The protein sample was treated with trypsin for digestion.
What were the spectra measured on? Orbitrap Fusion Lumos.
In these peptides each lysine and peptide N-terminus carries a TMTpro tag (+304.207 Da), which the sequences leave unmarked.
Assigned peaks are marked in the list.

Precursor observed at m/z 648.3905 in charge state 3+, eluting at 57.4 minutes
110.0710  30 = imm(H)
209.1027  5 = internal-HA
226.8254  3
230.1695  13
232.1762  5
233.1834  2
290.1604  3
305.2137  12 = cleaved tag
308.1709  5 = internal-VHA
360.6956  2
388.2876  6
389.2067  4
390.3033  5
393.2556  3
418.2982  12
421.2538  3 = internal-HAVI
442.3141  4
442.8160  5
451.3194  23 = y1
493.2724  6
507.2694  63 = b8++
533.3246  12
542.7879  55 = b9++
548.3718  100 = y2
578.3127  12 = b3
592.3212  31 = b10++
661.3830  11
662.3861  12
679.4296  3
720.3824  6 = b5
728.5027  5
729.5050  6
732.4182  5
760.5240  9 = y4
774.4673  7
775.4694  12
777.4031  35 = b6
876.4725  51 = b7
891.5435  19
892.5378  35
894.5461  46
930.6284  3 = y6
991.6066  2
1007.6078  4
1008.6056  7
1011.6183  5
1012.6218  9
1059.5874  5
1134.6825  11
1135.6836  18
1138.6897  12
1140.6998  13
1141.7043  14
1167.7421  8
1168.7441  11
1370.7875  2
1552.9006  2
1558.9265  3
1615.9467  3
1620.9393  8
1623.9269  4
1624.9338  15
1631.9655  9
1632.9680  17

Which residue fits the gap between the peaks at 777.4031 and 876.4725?
The match is valine (V): gap 99.0694, residue mass 99.0684.

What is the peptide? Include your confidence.
SADAAGVHAVIVPK
Estimated confidence: near certain